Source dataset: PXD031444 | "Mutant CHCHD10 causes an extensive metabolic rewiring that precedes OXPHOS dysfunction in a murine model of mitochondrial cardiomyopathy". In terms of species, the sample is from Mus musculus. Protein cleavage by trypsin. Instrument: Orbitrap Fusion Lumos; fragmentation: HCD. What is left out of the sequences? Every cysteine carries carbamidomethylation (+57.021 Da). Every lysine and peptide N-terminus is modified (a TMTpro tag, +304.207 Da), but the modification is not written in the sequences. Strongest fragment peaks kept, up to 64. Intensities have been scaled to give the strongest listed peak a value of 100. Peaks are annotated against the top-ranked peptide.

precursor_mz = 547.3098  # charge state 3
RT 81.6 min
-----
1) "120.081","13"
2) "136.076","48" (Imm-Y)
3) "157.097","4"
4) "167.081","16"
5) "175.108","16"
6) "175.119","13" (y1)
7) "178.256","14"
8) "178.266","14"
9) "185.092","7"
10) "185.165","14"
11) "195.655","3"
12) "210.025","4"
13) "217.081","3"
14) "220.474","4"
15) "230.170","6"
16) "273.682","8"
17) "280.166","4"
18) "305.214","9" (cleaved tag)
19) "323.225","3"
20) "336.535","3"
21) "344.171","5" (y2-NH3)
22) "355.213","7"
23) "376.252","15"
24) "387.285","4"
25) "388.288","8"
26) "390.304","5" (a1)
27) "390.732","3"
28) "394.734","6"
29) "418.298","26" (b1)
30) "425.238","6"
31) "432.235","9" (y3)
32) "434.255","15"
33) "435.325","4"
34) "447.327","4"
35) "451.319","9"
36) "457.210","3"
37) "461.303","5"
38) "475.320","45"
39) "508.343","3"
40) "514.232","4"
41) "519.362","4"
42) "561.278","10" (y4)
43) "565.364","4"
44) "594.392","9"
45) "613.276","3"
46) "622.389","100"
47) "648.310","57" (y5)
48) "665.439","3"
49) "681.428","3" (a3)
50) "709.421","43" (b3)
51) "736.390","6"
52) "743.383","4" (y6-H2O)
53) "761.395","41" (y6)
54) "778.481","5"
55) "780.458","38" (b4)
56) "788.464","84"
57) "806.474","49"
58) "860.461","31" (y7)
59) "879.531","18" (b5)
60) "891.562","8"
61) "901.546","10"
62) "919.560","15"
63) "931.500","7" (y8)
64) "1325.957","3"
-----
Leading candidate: LQYAVISEAWR [0.99]
Mods: only the fixed ones
Formula: C70[13C]7H119N17[15N]2O20
Monoisotopic mass: 1638.9054 Da
Error: +1.3 ppm
Organism: Mus musculus
Order not fixed by the main ion series: Q2-Y3, A9-W10